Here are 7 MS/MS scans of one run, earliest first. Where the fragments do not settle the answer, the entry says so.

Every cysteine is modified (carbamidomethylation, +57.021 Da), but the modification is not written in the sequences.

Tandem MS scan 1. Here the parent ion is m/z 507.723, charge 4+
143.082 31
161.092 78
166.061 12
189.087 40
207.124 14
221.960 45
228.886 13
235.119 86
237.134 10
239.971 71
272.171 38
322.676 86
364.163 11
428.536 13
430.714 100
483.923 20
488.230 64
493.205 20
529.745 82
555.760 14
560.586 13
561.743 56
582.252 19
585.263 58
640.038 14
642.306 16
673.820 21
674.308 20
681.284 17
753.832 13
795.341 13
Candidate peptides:
* TSPHEEPQM[Oxidation]DTDSERPR [strong]
Modifications: oxidation on M9
Chemical formula: C80H126N26O34S
From protein: General stress protein GsiB (CCNA_01236, A0A0H3C7G4)
Matched peaks: a2 161.092, b2 189.087, internal-PH-CO 207.124, internal-PH 235.119, y2 272.171, y5++ 322.676, internal-PHE 364.163, y7++ 430.714, y8++ 488.230, internal-PHEE 493.205, y9-CH4SO++ 529.745, y9++ 561.743, y11++ 674.308, b6 681.284

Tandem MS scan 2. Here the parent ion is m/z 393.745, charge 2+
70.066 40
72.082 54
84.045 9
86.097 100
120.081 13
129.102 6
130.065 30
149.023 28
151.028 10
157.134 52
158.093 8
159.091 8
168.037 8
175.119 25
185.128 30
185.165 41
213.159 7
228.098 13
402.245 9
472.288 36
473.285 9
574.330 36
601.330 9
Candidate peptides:
* VITAGLGR [very strong]
Modifications: none
Chemical formula: C34H63N11O10
From protein: DNA topoisomerase 1 (topA, A0A0H3CA12)
Matched peaks: V immonium 72.082, L/I immonium 86.097, y1-NH3 158.093, y1 175.119, a2 185.165, b2 213.159, y4 402.245, y5 473.285, y6 574.330

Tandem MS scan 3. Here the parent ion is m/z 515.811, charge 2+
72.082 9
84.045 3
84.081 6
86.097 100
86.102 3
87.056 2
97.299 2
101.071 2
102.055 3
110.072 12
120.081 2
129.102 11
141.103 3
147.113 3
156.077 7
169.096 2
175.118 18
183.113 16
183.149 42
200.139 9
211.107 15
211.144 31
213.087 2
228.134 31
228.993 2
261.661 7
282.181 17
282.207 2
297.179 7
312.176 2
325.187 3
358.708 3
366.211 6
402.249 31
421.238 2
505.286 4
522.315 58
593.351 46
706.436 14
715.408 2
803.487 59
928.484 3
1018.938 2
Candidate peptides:
* INPLAPIHR [very strong]
Modifications: none
Chemical formula: C47H79N15O11
From protein: Low-affinity zinc transport protein (CCNA_00323, A0A0H3C3B1)
Matched peaks: L/I immonium 86.097, N immonium 87.056, H immonium 110.072, internal-AP-CO 141.103, internal-AP 169.096, y1 175.118, internal-PL-CO 183.149, a2 200.139, b2-NH3 211.107, internal-PL 211.144, b2 228.134, y4++ 261.661, internal-PLA 282.181, y5++ 297.179, y2 312.176, b3 325.187, y7++ 402.249, y4-NH3 505.286, y4 522.315, y5 593.351, y6 706.436, y7 803.487

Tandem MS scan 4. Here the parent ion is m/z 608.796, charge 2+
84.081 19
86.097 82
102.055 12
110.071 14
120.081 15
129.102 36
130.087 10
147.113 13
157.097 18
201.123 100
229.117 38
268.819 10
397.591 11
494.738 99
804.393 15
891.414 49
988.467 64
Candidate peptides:
* VEPSDLNWEK [strong]
Modifications: none
Chemical formula: C54H81N13O19
From protein: Penicillin-binding protein 1A (pbpY, A0A0H3C958)
Matched peaks: K-NH3 immonium 84.081, L/I immonium 86.097, E immonium 102.055, y1-H2O 129.102, y1-NH3 130.087, y1 147.113, a2 201.123, b2 229.117, y8++ 494.738, y6 804.393, y7 891.414, y8 988.467

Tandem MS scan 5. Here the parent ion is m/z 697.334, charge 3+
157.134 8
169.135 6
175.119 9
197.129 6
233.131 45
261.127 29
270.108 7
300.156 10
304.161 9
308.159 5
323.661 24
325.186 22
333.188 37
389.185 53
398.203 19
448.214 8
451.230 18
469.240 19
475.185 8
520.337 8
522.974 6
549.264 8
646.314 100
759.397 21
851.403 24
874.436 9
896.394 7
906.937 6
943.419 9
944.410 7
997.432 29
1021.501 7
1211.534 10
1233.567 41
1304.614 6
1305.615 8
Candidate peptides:
* M[Oxidation]LQPGDKAPDFDLPTDTGR [very strong]
Modifications: oxidation on M1
Chemical formula: C89H140N24O32S
From protein: thioredoxin-dependent peroxiredoxin (CCNA_01947, A0A0H3CAR2)
Matched peaks: y1 175.119, b2-CH4SO 197.129, a2 233.131, b2 261.127, internal-PGD 270.108, y6++ 323.661, b3-CH4SO 325.186, y3 333.188, b3 389.185, internal-PGDK 398.203, y4 448.214, internal-PGDKA 469.240, internal-PDFD 475.185, y5 549.264, y6 646.314, y7 759.397, y16++ 851.403, y8 874.436, y9 1021.501, y11 1233.567, y12 1304.614, y12 13C 1305.615
Probably mixed in: LADVTGAYWDER [z=2] - b3 300.156, y2 304.161, y7 896.394, y8 997.432, y10 1211.534

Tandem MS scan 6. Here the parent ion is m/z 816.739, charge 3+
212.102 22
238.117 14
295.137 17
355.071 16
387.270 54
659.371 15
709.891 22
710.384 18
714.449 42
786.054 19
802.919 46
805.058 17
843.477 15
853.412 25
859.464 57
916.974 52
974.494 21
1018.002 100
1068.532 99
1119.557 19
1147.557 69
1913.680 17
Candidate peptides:
* GPGTTSDDLGETGRFQDLVDIVR [very strong]
Modifications: none
Chemical formula: C103H166N30O39
From protein: L-lysine 6-oxidase (CCNA_00591, A0A0H3C436)
Matched peaks: b3 212.102, b4-H2O 295.137, y3 387.270, y11++ 659.371, y12++ 709.891, y6 714.449, y14++ 802.919, y15++ 859.464, y16++ 916.974, y17++ 974.494, y18++ 1018.002, y19++ 1068.532, y21++ 1147.557

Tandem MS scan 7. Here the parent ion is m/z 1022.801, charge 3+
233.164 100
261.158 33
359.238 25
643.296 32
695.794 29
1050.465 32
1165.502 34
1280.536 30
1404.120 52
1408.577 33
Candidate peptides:
* FLPDSDRPNEGVFALQDDDDQWM[Oxidation]ALR [weak]
Matched peaks: a2 233.164, b2 261.158, y3 359.238, y11-H2O++ 695.794, y8 1050.465, y9 1165.502, y10 1280.536, y11 1408.577

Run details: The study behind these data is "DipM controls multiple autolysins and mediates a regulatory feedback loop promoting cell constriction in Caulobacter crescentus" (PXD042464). Sample origin: Caulobacter vibrioides. Protease used: trypsin. MS2 spectra: HCD, acquired on Q Exactive Plus.